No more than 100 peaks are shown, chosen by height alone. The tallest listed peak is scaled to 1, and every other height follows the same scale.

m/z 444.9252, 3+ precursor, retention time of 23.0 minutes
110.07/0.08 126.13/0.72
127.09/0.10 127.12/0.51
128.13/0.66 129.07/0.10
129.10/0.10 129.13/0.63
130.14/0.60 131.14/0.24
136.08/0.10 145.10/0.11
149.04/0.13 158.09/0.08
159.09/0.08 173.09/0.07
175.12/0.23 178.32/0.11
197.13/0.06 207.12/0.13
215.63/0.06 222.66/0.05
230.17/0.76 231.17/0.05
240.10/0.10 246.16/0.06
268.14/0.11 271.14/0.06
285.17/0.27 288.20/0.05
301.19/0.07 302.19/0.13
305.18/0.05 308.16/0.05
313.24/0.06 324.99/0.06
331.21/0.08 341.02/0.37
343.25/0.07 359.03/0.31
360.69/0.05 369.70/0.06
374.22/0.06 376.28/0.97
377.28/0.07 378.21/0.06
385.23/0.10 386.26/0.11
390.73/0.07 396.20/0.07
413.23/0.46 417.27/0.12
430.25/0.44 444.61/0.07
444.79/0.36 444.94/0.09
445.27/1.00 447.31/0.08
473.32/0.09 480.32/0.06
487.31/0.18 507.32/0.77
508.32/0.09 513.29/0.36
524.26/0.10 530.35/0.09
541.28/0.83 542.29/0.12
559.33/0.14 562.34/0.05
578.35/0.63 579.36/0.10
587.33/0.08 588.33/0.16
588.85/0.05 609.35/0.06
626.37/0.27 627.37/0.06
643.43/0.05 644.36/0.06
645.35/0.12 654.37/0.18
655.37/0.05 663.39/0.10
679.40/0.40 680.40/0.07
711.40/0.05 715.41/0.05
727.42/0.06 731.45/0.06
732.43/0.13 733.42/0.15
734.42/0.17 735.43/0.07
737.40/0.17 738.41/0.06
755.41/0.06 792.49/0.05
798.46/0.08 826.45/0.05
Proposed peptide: RQQQLTAMK(+229.16)
Probability: 0.99
Formula: C53[13C]4H102N17[15N]O16S
Matched intensity: 60%
Identified fragments: reporter at 126.13, reporter at 127.12, reporter at 128.13, reporter at 129.13, reporter at 130.14, reporter at 131.14, internal TA-CO at 145.10, internal TA at 173.09, b3++ at 207.12, intact tag at 230.17, intact tag 13C at 231.17, b2-NH3 at 268.14, b4++ at 271.14, b2 at 285.17, b6-NH3++ at 369.70, y1 at 376.28, y1 13C at 377.28, b6++ at 378.21, a3 at 385.23, b3-NH3 at 396.20, b3 at 413.23, y2 at 507.32, y2 13C at 508.32, a4 at 513.29, b4-NH3 at 524.26, b4 at 541.28, b4 13C at 542.29, y3 at 578.35, y3 13C at 579.36, a5 at 626.37, b5 at 654.37, b5 13C at 655.37, y4 at 679.40, y4 13C at 680.40, b6-H2O at 737.40, b6-H2O 13C at 738.41, y5 at 792.49, a7 at 798.46, b7 at 826.45

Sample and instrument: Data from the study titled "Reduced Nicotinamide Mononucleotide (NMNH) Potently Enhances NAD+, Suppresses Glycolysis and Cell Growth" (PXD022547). The sample originates from Homo sapiens. The protease here was trypsin. Spectra from Orbitrap Fusion Lumos, fragmentation method HCD.